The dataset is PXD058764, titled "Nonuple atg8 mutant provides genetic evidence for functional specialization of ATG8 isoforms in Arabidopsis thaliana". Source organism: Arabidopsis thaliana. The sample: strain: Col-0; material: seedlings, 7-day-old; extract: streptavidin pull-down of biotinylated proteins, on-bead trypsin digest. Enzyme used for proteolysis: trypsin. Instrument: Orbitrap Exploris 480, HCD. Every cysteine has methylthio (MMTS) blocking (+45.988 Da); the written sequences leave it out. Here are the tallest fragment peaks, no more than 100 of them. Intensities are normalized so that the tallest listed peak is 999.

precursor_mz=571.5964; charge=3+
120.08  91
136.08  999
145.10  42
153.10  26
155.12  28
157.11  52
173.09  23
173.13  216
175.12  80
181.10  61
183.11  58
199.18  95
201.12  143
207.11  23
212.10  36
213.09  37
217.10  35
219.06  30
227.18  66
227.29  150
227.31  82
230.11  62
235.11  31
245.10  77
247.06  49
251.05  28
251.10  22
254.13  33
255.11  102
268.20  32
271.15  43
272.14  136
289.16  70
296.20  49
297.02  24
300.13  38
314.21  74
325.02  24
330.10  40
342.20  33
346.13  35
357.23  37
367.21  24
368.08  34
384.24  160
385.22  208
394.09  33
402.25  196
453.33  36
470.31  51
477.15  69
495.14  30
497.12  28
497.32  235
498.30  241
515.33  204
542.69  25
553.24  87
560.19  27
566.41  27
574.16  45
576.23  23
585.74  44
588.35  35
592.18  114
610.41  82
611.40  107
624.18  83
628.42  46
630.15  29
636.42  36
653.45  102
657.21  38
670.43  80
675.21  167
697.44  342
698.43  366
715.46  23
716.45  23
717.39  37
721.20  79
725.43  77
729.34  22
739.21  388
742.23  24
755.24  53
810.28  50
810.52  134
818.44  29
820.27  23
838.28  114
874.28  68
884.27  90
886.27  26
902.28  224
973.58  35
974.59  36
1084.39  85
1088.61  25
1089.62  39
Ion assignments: nothing assigned
Peptide call: not identified